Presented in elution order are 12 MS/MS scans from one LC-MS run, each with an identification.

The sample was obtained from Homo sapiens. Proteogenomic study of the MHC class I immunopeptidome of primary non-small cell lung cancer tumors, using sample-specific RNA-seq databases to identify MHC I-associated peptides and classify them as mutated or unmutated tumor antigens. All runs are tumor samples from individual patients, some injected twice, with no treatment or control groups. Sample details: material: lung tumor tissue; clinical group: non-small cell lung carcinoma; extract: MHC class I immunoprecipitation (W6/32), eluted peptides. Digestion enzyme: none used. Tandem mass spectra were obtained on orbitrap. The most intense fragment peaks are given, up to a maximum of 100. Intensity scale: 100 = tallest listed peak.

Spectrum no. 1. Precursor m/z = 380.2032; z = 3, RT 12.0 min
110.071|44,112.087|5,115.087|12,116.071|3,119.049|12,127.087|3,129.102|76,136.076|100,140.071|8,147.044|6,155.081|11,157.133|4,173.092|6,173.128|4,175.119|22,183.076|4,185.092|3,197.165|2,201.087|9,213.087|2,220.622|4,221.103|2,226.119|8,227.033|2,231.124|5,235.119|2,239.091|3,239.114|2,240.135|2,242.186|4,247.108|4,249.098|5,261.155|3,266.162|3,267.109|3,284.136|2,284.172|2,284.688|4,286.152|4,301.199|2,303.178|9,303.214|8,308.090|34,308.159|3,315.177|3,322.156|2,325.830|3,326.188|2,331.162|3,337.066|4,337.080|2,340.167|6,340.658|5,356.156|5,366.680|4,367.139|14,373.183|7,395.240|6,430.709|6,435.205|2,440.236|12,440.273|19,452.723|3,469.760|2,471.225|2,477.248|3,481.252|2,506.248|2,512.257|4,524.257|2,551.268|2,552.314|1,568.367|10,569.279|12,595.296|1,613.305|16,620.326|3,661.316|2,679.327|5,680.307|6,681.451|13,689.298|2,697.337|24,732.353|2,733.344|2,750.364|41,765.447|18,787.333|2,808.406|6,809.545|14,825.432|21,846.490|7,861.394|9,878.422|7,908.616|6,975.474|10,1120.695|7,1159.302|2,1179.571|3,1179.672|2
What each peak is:
| m/z | ion |
|---|---|
| 175.119 | y1 |
| 303.178 | y2 |
| 440.236 | y3 |
| 220.622 | y3++ |
| 569.279 | y4 |
| 697.337 | y5 |
| 825.432 | y6 |
| 469.760 | y7++ |
| 201.087 | b2 |
| 286.152 | y2-NH3 |
| 551.268 | y4-H2O |
| 679.327 | y5-H2O |
| 680.307 | y5-NH3 |
| 340.167 | y5-H2O++ |
| 340.658 | y5-NH3++ |
| 808.406 | y6-NH3 |
| 183.076 | b2-H2O |
| 552.314 | b5-H2O |
| 173.092 | a2 |
| 110.071 | H immonium |
| 112.087 | R-NH3 immonium |
Proposed sequence: EALKQEHQR (0.99)
Calculated mass: 1137.5891 Da; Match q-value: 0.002; Measured neutral mass: 1137.588 Da; Order taken from the database: E1-A2
Likely interfering peptide: ETVKLKHKR, charge 3, m/z 380.24; its peaks: y2 303.214, y3 440.273, y4 568.367, y5 681.451, y6 809.545, y7 908.616

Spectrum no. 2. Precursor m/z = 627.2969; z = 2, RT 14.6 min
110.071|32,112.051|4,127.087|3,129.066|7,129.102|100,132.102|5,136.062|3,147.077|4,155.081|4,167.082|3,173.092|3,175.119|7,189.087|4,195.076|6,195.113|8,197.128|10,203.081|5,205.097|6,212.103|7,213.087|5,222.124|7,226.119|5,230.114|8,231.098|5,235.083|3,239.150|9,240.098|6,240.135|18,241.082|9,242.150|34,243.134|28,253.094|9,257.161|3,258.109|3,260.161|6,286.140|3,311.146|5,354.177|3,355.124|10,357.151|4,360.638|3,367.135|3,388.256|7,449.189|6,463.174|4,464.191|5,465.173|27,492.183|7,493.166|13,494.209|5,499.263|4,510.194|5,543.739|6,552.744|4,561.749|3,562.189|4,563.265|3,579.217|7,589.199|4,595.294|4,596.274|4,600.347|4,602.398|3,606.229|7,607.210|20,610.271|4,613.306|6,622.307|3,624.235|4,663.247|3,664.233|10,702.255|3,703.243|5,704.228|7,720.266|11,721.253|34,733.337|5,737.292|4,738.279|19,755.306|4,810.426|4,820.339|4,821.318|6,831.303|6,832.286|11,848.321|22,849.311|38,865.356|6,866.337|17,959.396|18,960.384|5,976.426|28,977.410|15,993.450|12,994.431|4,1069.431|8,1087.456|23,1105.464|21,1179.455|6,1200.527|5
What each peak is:
| m/z | ion |
|---|---|
| 132.102 | y1 |
| 260.161 | y2 |
| 388.256 | y3 |
| 563.265 | y10++ |
| 258.109 | b2 |
| 510.194 | b4 |
| 624.235 | b5 |
| 738.279 | b7 |
| 866.337 | b8 |
| 994.431 | b9 |
| 561.749 | b10++ |
| 242.150 | y2-H2O |
| 243.134 | y2-NH3 |
| 240.098 | b2-H2O |
| 241.082 | b2-NH3 |
| 355.124 | b3-H2O |
| 492.183 | b4-H2O |
| 493.166 | b4-NH3 |
| 606.229 | b5-H2O |
| 607.210 | b5-NH3 |
| 663.247 | b6-H2O |
| 664.233 | b6-NH3 |
| 720.266 | b7-H2O |
| 721.253 | b7-NH3 |
| 360.638 | b7-H2O++ |
| 848.321 | b8-H2O |
| 849.311 | b8-NH3 |
| 976.426 | b9-H2O |
| 977.410 | b9-NH3 |
| 1105.464 | b10-NH3 |
| 552.744 | b10-H2O++ |
| 230.114 | a2 |
| 253.094 | internal DH |
| 257.161 | internal QK |
| 357.151 | internal NGGQ |
| 367.135 | internal DHN |
| 110.071 | H immonium |
Proposed sequence: QEDHNGGQKQL (0.99)
Calculated mass: 1252.5796 Da; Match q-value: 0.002; Measured neutral mass: 1252.579 Da; Order taken from the database: D3-H4

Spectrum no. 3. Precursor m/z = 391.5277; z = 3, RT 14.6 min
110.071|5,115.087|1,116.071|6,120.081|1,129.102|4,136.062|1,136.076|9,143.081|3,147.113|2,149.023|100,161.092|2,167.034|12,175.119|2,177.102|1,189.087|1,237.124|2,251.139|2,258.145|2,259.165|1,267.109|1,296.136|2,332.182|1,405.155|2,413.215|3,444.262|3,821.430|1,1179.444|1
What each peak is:
| m/z | ion |
|---|---|
| 147.113 | y1 |
| 413.215 | y3 |
| 332.182 | y5++ |
| 821.430 | y7 |
| 189.087 | b2 |
| 129.102 | y1-H2O |
| 258.145 | y2-H2O |
| 161.092 | a2 |
| 110.071 | H immonium |
| 136.076 | Y immonium |
Proposed sequence: STYGTHIHEK (0.90)
Calculated mass: 1171.5622 Da; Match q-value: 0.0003; Measured neutral mass: 1171.561 Da; Order taken from the database: S1-T2, G4-T5, H6-I7, H8-E9

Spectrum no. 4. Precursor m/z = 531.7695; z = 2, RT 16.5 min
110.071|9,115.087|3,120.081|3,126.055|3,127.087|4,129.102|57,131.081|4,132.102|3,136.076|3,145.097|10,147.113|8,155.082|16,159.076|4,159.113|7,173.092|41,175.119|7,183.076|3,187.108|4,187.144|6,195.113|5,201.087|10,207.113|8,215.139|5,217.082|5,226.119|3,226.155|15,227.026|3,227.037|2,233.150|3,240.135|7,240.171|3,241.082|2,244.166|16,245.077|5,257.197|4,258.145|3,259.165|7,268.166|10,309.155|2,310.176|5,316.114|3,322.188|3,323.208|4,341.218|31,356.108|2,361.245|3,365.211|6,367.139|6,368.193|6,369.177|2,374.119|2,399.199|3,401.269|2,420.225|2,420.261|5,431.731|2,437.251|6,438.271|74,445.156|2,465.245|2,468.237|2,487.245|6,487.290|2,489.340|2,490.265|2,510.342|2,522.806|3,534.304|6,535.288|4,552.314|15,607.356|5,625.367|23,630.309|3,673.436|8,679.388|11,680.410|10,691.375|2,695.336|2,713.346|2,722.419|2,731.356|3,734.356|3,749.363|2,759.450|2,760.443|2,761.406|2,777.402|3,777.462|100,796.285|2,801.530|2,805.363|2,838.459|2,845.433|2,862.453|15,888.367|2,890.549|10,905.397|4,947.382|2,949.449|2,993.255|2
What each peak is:
| m/z | ion |
|---|---|
| 132.102 | y1 |
| 233.150 | y2 |
| 361.245 | y3 |
| 489.340 | y4 |
| 862.453 | y7 |
| 431.731 | y7++ |
| 201.087 | b2 |
| 316.114 | b3 |
| 445.156 | b4 |
| 215.139 | y2-H2O |
| 365.211 | y6-H2O++ |
| 845.433 | y7-NH3 |
| 487.245 | y8-H2O++ |
| 183.076 | b2-H2O |
| 173.092 | a2 |
Proposed sequence: AEDEEKKTL (0.90)
Calculated mass: 1061.5241 Da; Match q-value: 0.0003; Measured neutral mass: 1061.524 Da; Order taken from the database: A1-E2
Likely interfering peptide: ATLPKNPPPK, charge 2, m/z 531.82; its peaks: y1 147.113, y2 244.166, y3 341.218, y4 438.271, y5 552.314, b6 625.367, y6 680.410, b7 722.419, y7 777.462, y8 890.549

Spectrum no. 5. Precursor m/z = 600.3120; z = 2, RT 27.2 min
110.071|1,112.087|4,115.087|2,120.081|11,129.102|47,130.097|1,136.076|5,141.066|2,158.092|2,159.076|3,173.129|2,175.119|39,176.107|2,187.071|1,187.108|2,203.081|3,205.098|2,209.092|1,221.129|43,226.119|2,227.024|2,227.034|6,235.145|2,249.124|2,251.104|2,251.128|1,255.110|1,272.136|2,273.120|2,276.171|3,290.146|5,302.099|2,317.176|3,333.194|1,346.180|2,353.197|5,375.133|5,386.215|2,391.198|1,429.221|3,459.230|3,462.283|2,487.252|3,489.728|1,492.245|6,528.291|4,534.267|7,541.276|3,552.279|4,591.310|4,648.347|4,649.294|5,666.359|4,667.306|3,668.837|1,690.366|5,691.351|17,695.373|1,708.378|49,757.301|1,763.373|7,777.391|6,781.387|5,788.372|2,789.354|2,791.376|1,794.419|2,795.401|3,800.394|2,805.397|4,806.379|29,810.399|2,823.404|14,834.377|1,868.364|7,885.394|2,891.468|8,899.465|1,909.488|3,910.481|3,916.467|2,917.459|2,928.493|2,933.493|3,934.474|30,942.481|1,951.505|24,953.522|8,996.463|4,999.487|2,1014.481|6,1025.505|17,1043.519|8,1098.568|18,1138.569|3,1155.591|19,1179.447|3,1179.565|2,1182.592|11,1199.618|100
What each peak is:
| m/z | ion |
|---|---|
| 175.119 | y1 |
| 290.146 | y2 |
| 708.378 | y5 |
| 823.404 | y6 |
| 951.505 | y7 |
| 1098.568 | y8 |
| 249.124 | b2 |
| 492.245 | b4 |
| 910.481 | b7 |
| 1025.505 | b8 |
| 158.092 | y1-NH3 |
| 272.136 | y2-H2O |
| 273.120 | y2-NH3 |
| 429.221 | y3-NH3 |
| 528.291 | y4-NH3 |
| 690.366 | y5-H2O |
| 691.351 | y5-NH3 |
| 346.180 | y5-NH3++ |
| 805.397 | y6-H2O |
| 806.379 | y6-NH3 |
| 933.493 | y7-H2O |
| 934.474 | y7-NH3 |
| 541.276 | y8-NH3++ |
| 221.129 | a2 |
| 591.310 | precursor-H2O++ |
| 1199.618 | precursor |
| 276.171 | internal FK |
| 391.198 | internal FKD |
| 534.267 | internal DYVR |
| 112.087 | R-NH3 immonium |
| 120.081 | F immonium |
| 136.076 | Y immonium |
Proposed sequence: TFKDYVRDR (0.99)
Calculated mass: 1198.6095 Da; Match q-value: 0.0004; Measured neutral mass: 1198.609 Da; Order taken from the database: Y5-R7

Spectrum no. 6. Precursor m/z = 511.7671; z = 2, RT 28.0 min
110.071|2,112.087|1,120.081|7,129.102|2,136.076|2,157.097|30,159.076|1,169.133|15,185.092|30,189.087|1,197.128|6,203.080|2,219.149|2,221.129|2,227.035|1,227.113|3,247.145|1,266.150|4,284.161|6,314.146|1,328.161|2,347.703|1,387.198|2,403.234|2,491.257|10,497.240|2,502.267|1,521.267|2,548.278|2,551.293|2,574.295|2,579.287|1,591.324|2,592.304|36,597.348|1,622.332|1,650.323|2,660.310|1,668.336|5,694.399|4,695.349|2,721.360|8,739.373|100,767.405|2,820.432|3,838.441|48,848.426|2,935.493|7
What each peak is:
| m/z | ion |
|---|---|
| 491.257 | y5 |
| 592.304 | y6 |
| 739.373 | y7 |
| 838.441 | y8 |
| 935.493 | y9 |
| 185.092 | b2 |
| 284.161 | b3 |
| 387.198 | y4-NH3 |
| 574.295 | y6-H2O |
| 721.360 | y7-H2O |
| 820.432 | y8-H2O |
| 266.150 | b3-H2O |
| 157.097 | a2 |
| 159.076 | internal SA |
| 169.133 | internal PV-CO |
| 189.087 | internal TS |
| 197.128 | internal PV |
| 219.149 | internal VF-CO |
| 247.145 | internal VF |
| 112.087 | R-NH3 immonium |
| 120.081 | F immonium |
Proposed sequence: SPVFTSRSAA (0.99)
Calculated mass: 1021.5193 Da; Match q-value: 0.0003; Measured neutral mass: 1021.520 Da; Order taken from the database: S6-A10

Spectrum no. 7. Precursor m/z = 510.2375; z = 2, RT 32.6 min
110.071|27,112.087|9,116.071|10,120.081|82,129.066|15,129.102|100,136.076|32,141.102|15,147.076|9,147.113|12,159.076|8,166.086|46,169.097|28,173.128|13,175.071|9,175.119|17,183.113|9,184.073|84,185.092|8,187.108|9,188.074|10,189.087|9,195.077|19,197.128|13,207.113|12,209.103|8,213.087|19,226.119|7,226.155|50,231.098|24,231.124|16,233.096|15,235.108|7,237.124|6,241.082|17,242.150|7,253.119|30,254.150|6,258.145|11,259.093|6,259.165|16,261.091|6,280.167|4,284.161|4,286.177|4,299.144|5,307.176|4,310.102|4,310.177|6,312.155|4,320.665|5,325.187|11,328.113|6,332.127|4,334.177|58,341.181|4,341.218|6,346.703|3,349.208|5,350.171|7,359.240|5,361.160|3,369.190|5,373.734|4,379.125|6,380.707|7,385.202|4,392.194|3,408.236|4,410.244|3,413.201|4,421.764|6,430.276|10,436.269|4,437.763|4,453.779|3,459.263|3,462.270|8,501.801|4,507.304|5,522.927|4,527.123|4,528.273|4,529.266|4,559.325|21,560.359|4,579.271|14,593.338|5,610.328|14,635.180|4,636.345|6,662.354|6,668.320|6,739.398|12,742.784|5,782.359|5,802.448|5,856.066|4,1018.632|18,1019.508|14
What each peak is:
| m/z | ion |
|---|---|
| 166.086 | y1 |
| 237.124 | y2 |
| 334.177 | y3 |
| 462.270 | y4 |
| 559.325 | y5 |
| 280.167 | y5++ |
| 259.093 | b2 |
| 241.082 | b2-H2O |
| 328.113 | b3-H2O |
| 231.098 | a2 |
| 341.181 | internal DPK |
| 120.081 | F immonium |
Proposed sequence: EESDPKPAF (0.99)
Calculated mass: 1018.4607 Da; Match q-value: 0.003; Measured neutral mass: 1018.460 Da; Order taken from the database: S3-D4

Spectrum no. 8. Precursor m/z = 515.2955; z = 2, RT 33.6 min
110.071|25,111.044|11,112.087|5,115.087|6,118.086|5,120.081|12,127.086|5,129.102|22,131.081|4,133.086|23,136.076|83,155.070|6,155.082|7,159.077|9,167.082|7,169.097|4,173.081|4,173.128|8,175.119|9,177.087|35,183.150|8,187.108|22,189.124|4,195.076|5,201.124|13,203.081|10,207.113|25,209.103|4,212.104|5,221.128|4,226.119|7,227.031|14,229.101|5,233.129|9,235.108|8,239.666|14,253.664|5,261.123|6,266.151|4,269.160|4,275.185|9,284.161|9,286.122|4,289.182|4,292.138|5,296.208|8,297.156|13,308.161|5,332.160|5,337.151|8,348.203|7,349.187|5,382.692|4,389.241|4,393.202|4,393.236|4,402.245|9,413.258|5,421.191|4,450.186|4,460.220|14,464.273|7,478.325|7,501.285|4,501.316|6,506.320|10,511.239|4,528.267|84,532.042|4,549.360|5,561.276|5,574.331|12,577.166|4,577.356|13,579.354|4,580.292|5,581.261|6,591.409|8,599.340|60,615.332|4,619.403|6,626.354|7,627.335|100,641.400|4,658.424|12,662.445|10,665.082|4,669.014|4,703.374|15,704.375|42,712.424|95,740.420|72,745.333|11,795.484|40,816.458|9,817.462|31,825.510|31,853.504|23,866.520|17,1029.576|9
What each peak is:
| m/z | ion |
|---|---|
| 177.087 | y2 |
| 658.424 | y6 |
| 795.484 | y7 |
| 866.520 | y8 |
| 235.108 | b2 |
| 528.267 | b4 |
| 627.335 | b5 |
| 740.420 | b6 |
| 853.504 | b7 |
| 159.077 | y2-H2O |
| 641.400 | y6-NH3 |
| 389.241 | y7-H2O++ |
| 511.239 | b4-NH3 |
| 207.113 | a2 |
| 599.340 | a5 |
| 712.424 | a6 |
| 825.510 | a7 |
| 393.236 | internal HRV |
| 464.273 | internal AHRV |
| 506.320 | internal HRVI |
| 110.071 | H immonium |
| 112.087 | R-NH3 immonium |
| 136.076 | Y immonium |
Proposed sequence: YAHRVILSA (0.99)
Calculated mass: 1028.5767 Da; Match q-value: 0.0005; Measured neutral mass: 1028.576 Da; Order taken from the database: S8-A9

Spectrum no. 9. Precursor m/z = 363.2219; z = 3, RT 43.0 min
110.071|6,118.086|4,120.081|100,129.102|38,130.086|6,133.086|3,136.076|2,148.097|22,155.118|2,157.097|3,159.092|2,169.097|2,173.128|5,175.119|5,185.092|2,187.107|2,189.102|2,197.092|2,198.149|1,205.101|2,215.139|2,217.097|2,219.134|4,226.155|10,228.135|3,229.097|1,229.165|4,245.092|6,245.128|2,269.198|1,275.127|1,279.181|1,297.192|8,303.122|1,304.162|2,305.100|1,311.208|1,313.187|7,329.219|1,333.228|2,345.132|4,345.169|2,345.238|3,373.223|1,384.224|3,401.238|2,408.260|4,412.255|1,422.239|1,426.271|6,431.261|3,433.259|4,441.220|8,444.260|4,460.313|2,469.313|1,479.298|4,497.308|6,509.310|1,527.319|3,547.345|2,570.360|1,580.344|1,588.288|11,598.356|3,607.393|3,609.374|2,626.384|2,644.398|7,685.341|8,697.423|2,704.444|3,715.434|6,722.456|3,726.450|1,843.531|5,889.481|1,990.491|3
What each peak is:
| m/z | ion |
|---|---|
| 118.086 | y1 |
| 219.134 | y2 |
| 460.313 | y4 |
| 547.345 | y5 |
| 644.398 | y6 |
| 715.434 | y7 |
| 843.531 | y8 |
| 245.128 | b2 |
| 373.223 | b3 |
| 444.260 | b4 |
| 626.384 | y6-H2O |
| 697.423 | y7-H2O |
| 297.192 | internal PKA |
| 311.208 | internal SKL-H2O |
| 313.187 | internal PSK |
| 329.219 | internal SKL |
| 384.224 | internal KAPS |
| 426.271 | internal PSKL |
| 527.319 | internal PSKLT |
| 609.374 | internal PKAPSK |
| 120.081 | F immonium |
Proposed sequence: FPKAPSKLTV (0.99)
Calculated mass: 1086.6437 Da; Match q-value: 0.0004; Measured neutral mass: 1086.644 Da; Order taken from the database: F1-P2, K7-L8

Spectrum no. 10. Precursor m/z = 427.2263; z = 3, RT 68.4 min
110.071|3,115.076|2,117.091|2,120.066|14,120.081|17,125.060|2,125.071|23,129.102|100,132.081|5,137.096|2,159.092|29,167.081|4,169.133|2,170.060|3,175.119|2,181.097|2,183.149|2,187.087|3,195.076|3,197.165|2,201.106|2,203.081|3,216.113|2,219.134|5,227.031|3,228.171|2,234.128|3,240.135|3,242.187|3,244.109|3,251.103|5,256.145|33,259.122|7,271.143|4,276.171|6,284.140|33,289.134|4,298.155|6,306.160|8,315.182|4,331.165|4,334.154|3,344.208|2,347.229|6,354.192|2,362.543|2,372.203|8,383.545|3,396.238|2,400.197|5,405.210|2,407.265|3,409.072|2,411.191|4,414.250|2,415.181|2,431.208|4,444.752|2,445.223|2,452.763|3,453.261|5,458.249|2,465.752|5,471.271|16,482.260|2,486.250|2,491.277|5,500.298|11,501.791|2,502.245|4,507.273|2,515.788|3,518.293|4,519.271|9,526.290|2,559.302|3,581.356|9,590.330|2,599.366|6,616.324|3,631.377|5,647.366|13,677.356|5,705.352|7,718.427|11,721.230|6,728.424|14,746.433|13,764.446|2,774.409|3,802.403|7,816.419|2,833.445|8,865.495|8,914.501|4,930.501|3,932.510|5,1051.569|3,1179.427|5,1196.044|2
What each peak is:
| m/z | ion |
|---|---|
| 120.066 | y1 |
| 219.134 | y2 |
| 347.229 | y3 |
| 590.330 | y5 |
| 718.427 | y6 |
| 865.495 | y7 |
| 1051.569 | y8 |
| 526.290 | y8++ |
| 383.545 | y9+++ |
| 415.181 | b3 |
| 201.106 | a2 |
| 120.081 | F immonium |
| 159.092 | W immonium |
Proposed sequence: MPWFKGWKVT (0.99)
Calculated mass: 1278.6583 Da; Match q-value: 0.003; Measured neutral mass: 1278.657 Da; Order taken from the database: G6-W7

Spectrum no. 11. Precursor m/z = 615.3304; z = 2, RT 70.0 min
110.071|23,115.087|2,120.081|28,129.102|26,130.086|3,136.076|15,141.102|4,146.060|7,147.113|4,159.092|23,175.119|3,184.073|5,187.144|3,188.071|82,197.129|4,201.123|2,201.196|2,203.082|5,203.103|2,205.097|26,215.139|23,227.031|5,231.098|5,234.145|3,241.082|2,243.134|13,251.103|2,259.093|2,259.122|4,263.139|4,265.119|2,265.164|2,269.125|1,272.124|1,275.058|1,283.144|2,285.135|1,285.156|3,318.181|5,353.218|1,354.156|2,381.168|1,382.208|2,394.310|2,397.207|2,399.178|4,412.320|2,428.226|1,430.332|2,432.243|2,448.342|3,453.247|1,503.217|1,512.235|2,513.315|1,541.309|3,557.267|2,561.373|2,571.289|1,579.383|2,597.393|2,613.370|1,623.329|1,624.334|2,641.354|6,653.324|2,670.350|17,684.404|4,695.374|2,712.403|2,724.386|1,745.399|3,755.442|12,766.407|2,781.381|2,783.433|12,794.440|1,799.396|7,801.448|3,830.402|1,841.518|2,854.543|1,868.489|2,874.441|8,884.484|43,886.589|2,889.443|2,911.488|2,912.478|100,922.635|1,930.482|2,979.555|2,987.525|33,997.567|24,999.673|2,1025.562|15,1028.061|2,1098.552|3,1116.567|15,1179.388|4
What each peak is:
| m/z | ion |
|---|---|
| 205.097 | y1 |
| 318.181 | y2 |
| 745.399 | y6 |
| 874.441 | y7 |
| 987.525 | y8 |
| 1116.567 | y9 |
| 243.134 | b2 |
| 712.403 | b6 |
| 783.433 | b7 |
| 912.478 | b8 |
| 1025.562 | b9 |
| 571.289 | y5-H2O |
| 1098.552 | y9-H2O |
| 624.334 | b5-NH3 |
| 695.374 | b6-NH3 |
| 766.407 | b7-NH3 |
| 215.139 | a2 |
| 684.404 | a6 |
| 755.442 | a7 |
| 884.484 | a8 |
| 997.567 | a9 |
| 272.124 | internal AAE |
| 428.226 | internal ERAA |
| 159.092 | W immonium |
Proposed sequence: LELERAAELW (0.99)
Calculated mass: 1228.6452 Da; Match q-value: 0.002; Measured neutral mass: 1228.646 Da; Order taken from the database: R5-A6

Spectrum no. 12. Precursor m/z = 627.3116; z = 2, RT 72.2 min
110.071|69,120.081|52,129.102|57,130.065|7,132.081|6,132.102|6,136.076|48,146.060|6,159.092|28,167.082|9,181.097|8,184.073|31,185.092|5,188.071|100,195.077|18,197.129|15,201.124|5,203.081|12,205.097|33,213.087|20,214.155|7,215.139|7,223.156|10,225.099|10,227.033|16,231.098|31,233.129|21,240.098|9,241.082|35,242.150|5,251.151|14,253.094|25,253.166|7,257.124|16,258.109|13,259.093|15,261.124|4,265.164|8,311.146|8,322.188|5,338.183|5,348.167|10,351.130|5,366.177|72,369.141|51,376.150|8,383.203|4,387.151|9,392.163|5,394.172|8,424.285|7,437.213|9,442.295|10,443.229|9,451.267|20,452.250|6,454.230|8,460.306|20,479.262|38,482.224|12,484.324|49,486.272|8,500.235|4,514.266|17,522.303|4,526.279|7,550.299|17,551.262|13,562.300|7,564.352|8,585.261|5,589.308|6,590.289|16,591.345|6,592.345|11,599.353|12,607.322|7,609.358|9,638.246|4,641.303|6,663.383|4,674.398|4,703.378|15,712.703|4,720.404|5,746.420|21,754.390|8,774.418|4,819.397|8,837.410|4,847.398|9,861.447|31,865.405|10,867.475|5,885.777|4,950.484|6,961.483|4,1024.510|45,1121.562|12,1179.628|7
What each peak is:
| m/z | ion |
|---|---|
| 205.097 | y1 |
| 526.279 | y4 |
| 641.303 | y5 |
| 754.390 | y6 |
| 867.475 | y7 |
| 259.093 | b2 |
| 387.151 | b3 |
| 500.235 | b4 |
| 865.405 | b7 |
| 241.082 | b2-H2O |
| 369.141 | b3-H2O |
| 482.224 | b4-H2O |
| 847.398 | b7-H2O |
| 231.098 | a2 |
| 837.410 | a7 |
| 322.188 | internal HLA |
| 366.177 | internal LDH |
| 437.213 | internal DHLA |
| 479.262 | internal ILDH |
| 110.071 | H immonium |
| 159.092 | W immonium |
Proposed sequence: EEQILDHLAW (0.99)
Calculated mass: 1252.6088 Da; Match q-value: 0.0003; Measured neutral mass: 1252.609 Da; Order taken from the database: L8-A9